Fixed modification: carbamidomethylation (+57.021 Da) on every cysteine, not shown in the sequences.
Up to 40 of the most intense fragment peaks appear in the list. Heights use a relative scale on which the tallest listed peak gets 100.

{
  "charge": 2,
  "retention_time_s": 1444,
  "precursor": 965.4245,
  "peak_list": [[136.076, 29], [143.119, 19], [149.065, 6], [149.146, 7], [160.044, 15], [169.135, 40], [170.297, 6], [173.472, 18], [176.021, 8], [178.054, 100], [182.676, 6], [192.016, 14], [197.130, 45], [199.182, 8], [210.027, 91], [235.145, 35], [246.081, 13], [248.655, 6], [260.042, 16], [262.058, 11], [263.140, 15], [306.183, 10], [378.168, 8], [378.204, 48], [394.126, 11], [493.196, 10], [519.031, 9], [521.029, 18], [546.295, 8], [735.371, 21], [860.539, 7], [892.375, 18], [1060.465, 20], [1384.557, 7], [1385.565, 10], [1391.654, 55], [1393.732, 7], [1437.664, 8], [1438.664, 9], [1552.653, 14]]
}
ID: VYDDPNWNDHQPAPVY (prob. 0.80)
Observed mass: 1928.834 Da
Ion assignments: 136.076 immonium Y; 235.145 a2; 263.140 b2; 378.168 b3; 378.204 y3; 394.126 internal YDD; 493.196 b4; 546.295 y5; 1384.557 b11; 1385.565 b11 isotope; 1437.664 y12; 1438.664 y12 isotope; 1552.653 b13

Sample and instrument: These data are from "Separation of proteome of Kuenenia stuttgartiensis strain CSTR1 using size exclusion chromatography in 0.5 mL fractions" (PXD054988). The sample material stems from Candidatus Kuenenia stuttgartensis. Enzyme: trypsin. How were the spectra acquired? On Orbitrap Fusion, using HCD.